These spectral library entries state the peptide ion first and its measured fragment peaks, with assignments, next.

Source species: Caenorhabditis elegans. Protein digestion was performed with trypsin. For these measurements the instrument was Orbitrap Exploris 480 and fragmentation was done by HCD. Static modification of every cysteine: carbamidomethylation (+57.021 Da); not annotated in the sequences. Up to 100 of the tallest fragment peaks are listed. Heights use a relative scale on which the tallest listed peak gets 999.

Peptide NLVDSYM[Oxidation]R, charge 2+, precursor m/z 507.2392
120.080 150
129.102 70
136.075 65 Y immonium
141.102 50
141.498 29
147.112 30
155.117 124
175.118 66 y1
183.112 140
185.164 47
200.138 999 a2
204.134 30
228.133 315 b2
233.164 109
261.156 73
268.164 39
310.175 36 b3-NH3
322.152 26 y2
327.199 114 b3
485.217 30 y3
572.245 146 y4
590.257 28
623.275 346 y5-CH4SO
627.341 36
687.272 403 y5
722.344 429 y6-CH4SO
753.315 184
768.326 32 y6-H2O
786.339 413 y6
845.408 53
900.385 59
909.414 75
970.488 30
How sure: secure

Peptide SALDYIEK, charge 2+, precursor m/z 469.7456
120.080 638
129.065 54
129.101 324 y1-H2O
130.086 127 y1-NH3
131.081 999 a2
136.075 212 Y immonium
143.117 49
144.080 320
147.112 276 y1
152.827 49
157.133 118
159.076 452 b2
159.091 104
166.085 48
173.127 63
175.119 220
177.101 141
185.164 104
197.127 57
201.121 60
209.630 68
213.159 53
215.138 83
248.159 178
258.144 110 y2-H2O
276.155 216 y2
279.097 72
288.201 70
290.148 133
290.616 57
299.622 81
313.619 75
355.717 87
356.165 83
379.199 120
389.234 103 y3
392.182 250 int(LDY)
398.207 89
417.240 61
429.222 55
452.251 110
461.256 59
514.297 53
526.269 112
537.189 160
538.185 55
552.302 151 y4
597.301 119
600.379 86
604.343 82
608.223 190
626.228 137
628.239 79
667.323 423 y5
668.336 256
733.387 121
740.413 109
780.409 628 y6
795.405 231
851.452 83 y7
917.433 609
How sure: secure

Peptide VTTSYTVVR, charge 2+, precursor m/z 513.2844
120.080 102
127.067 44
128.107 95
129.102 196
130.085 89
133.890 51
135.219 46
136.075 270 Y immonium
143.082 53
143.118 91
147.113 117
166.489 43
171.113 56
173.127 374 a2
175.119 313 y1
183.113 96 b2-H2O
198.088 43
201.123 259 b2
237.094 64
247.109 52
251.165 999
255.145 89
257.160 72 y2-NH3
284.160 72 b3-H2O
285.678 76
286.667 43
308.679 272
365.221 440
371.694 72
437.234 57
440.217 86
445.737 325
470.271 112
474.307 201 y4
504.767 87 precursor-NH3^2
505.295 109
516.261 57
557.347 135
562.298 123
599.330 157
633.322 59
637.364 227 y5
639.345 61
645.315 98
660.385 101
698.340 50
724.396 298 y6
742.406 68
825.439 626 y7
870.464 54
890.485 65
926.493 288 y8
936.484 54
How sure: secure

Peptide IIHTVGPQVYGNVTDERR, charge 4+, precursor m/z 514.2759
120.069 37
120.080 752
127.086 47 int(GP-CO)
129.065 70
129.102 80
136.075 606 Y immonium
147.112 88
155.081 48 int(GP)
159.076 32
166.113 32 y2^2
171.075 29
172.107 31
173.128 38 int(TV-CO)
175.118 162 y1
183.112 42 int(TV-H2O)
183.149 53
189.087 35 int(TD-CO)
197.127 56
199.179 65 a2
201.122 77 int(TV)
211.142 45
214.154 75
217.080 98 int(TD)
226.118 81 y5^3
228.134 46 int(QV)
230.633 109 y3^2
231.110 54
235.143 53
237.123 34
239.113 50 int(HT)
267.149 65
272.171 36
276.132 137
329.179 30
331.219 82 y2
335.136 47 int(YGN)
359.714 42 b7^2
364.233 61 b3
368.228 205
376.685 62
386.212 49
388.207 31 y6^2
395.204 91 int(HTVG)
403.210 37
409.744 39
423.743 73 b8^2
437.215 31
443.236 39 y3-NH3
444.253 68
445.230 55 y7^2
447.269 53 b4-H2O
460.260 72 y3
465.288 87
472.897 81
473.237 135
473.736 549 y8^2
473.817 35
505.245 58
508.270 39
509.280 35
536.276 52
538.265 101
546.336 80 b5-H2O
546.756 35 y9-NH3^2
548.273 87
555.267 999 y9^2
560.275 176
564.348 56 b5
591.319 44
603.357 35 b6-H2O
604.801 570 y10^2
605.299 776 y10^2 M+1
620.312 33
621.369 306 b6
633.329 38
634.306 30
648.340 150
659.309 76 y5-NH3
660.317 278 y11-NH3^2
668.829 67 y11^2
669.333 82 y11^2 M+1
688.849 36
701.321 147
705.349 48
707.345 34
722.354 44
734.343 132
742.414 42
752.366 229
786.337 87
787.361 38
802.368 245
811.407 121
818.428 72
833.415 144
846.482 147 b8
899.434 32
901.440 37
945.552 34 b9
953.436 29
How sure: secure